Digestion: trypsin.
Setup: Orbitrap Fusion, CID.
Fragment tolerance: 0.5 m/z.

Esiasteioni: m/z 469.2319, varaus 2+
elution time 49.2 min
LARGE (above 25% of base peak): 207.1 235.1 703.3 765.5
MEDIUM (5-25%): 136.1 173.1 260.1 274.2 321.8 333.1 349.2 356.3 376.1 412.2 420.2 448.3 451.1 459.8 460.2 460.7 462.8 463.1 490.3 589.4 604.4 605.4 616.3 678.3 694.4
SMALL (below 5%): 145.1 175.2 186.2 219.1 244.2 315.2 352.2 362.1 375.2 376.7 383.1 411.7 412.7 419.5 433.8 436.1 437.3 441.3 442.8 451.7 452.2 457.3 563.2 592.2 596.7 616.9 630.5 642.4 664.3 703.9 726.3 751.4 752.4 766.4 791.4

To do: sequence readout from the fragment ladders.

With m/z 469.2319 and charge 2+, the precursor has a neutral mass of 936.449 Da.

y series, read from the C-terminus, starting from water plus a proton (19.018):
y2 260.1: +241.1 = tentatively K/Q + L/I, order unknown
y3 375.2: +115.1 = D
y4 490.3: +115.1 = D
y5 589.4: +99.1 = V
y6 703.3: +113.9 = N
Step from the last y ion to MH+: 234.2 = tentatively A + Y, or F + S, or H + P, or M(+15.99) + S, order unknown

b ions: N-terminus first, starting mass one proton (1.007):
b2 235.1: +234.1 = tentatively A + Y, or F + S, or H + P, or M(+15.99) + S, order unknown
b3 349.2: +114.1 = N
b4 448.3: +99.1 = V
b5 563.2: +114.9 = D
b6 678.3: +115.1 = D
b7 791.4: +113.1 = L/I
Difference between MH+ less water and the last b ion: 128.0 = K/Q

Sequence with mass gaps: [gap 234.1]NVDDL(K/Q). L = Leu or Ile.

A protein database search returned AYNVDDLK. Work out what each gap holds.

- AY: calculated 234.100, observed 234.1
Its calculated mass is 936.455 Da, and the precursor gives 936.449.

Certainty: 99%
Identified fragments: 136.1 (Imm-Y) | 207.1 (a2) | 235.1 (b2) | 260.1 (y2) | 349.2 (b3) | 375.2 (y3) | 448.3 (b4) | 460.2 (parent-H2O++) | 490.3 (y4) | 563.2 (b5) | 589.4 (y5) | 678.3 (b6) | 703.3 (y6) | 791.4 (b7)